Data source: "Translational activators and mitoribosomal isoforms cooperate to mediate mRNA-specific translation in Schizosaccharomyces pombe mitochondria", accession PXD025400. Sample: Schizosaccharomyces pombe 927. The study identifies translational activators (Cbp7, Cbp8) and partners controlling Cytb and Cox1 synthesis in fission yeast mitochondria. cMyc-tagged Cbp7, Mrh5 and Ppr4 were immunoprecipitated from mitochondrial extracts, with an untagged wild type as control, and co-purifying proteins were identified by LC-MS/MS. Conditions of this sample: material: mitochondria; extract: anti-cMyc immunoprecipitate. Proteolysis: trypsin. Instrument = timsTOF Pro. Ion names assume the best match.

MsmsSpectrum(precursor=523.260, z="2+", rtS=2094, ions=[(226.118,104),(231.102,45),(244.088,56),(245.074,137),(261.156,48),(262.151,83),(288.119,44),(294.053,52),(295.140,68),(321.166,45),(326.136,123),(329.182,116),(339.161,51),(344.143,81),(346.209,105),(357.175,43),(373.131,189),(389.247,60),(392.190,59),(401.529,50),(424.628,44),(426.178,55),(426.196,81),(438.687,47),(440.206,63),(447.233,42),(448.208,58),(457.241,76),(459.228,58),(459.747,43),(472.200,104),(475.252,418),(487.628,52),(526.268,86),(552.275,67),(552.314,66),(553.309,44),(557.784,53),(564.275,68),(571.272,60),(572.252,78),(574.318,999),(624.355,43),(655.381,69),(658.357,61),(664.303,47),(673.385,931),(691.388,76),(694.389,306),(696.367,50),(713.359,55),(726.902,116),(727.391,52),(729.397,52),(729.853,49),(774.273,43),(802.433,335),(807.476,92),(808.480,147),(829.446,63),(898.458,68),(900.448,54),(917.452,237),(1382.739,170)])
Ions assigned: {"244.088": "b3", "245.074": "DE internal", "326.136": "DEV-H2O internal", "329.182": "y3-NH3", "344.143": "DEV internal", "346.209": "y3", "357.175": "VEQ internal", "373.131": "b4", "457.241": "y4-H2O", "459.228": "y8^2+", "472.200": "b5", "475.252": "y4", "571.272": "b6", "574.318": "y5", "655.381": "y6-H2O", "673.385": "y6", "802.433": "y7", "900.448": "y8-NH3", "917.452": "y8"}
Suggested sequence: GADEVVEQAK, near certain
Chemical formula: C43H72N12O18; Theoretical neutral mass: 1044.5088 Da; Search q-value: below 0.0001; Protein's organism: Schizosaccharomyces pombe; Neutral mass: 1044.505 Da; Residues whose order the peaks leave open: G1-A2, Q8-K10